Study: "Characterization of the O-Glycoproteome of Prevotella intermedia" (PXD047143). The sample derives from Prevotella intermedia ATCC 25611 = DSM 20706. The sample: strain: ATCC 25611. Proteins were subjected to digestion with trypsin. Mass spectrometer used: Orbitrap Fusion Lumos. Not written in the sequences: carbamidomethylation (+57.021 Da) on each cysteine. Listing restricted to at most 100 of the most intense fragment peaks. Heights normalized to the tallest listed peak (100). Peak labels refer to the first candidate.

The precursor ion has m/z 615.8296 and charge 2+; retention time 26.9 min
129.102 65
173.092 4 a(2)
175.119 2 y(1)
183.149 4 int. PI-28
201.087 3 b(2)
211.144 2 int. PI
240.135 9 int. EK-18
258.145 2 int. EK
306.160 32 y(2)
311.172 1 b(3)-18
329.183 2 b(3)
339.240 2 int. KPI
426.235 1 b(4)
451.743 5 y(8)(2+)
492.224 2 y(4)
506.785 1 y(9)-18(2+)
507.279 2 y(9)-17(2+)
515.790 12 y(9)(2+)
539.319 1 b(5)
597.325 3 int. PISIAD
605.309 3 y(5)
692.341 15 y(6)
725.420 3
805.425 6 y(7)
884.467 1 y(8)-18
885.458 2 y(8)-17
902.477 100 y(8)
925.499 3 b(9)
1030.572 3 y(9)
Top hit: AEKPISIADMR
Posterior probability: 99%
Close rivals: nothing close
Modifications: none
Elemental formula: C52H91N15O17S
Mass error: +0.7 ppm
Matched intensity: 77%
Bond coverage: 8 of 10
Precursor neutral mass: 1229.645 Da
Order not fixed by the main ion series: A1-E2, A8-D9